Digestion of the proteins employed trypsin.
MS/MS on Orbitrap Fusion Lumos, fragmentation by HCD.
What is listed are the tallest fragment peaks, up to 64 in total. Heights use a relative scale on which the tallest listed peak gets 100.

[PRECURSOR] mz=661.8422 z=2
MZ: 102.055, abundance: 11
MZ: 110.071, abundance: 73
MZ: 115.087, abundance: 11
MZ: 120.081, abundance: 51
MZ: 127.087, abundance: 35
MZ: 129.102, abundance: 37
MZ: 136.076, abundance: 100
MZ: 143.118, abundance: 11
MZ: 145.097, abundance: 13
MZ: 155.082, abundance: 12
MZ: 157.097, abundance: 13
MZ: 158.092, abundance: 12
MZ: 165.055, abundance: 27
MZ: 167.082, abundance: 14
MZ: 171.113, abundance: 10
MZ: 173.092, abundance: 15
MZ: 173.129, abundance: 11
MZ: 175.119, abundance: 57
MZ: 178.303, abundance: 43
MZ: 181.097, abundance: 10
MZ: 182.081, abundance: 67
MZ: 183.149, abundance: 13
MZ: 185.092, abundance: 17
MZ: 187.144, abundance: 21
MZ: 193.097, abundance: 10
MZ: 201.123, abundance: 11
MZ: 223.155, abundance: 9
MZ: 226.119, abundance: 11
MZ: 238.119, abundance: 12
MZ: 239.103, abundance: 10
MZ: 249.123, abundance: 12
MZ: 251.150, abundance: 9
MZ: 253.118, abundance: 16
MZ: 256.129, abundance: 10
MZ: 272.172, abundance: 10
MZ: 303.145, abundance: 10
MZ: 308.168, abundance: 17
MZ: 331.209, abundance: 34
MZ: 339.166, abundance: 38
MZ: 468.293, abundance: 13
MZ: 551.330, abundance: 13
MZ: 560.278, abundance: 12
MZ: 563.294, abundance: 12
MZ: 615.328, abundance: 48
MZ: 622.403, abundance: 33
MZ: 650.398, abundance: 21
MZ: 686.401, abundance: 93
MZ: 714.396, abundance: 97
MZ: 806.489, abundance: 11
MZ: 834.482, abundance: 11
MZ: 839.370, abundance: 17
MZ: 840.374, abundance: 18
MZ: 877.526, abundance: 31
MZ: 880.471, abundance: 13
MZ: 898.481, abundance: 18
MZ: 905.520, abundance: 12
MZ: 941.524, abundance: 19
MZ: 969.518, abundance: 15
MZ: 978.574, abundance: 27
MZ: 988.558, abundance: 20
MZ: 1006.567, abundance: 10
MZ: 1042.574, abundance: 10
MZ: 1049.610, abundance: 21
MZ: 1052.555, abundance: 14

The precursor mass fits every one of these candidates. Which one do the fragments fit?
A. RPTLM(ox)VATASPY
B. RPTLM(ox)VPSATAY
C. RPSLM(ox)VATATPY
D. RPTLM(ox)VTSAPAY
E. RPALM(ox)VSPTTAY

Choice B (RPTLM(ox)VPSATAY). b and y ions matched: 4 for A, 7 for B, 1 for C, 5 for D and 3 for E.

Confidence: 0.99
Labelled peaks:
182.081	y1
253.118	y2
468.293	b4
615.328	b5
714.396	b6
898.481	b8
969.518	b9
551.330	b5-CH4SO
650.398	b6-CH4SO
834.482	b8-CH4SO
880.471	b8-H2O
905.520	b9-CH4SO
1006.567	b10-CH4SO
1052.555	b10-H2O
686.401	a6
941.524	a9
238.119	int. PSA-H2O
256.129	int. PSA
136.076	immonium Y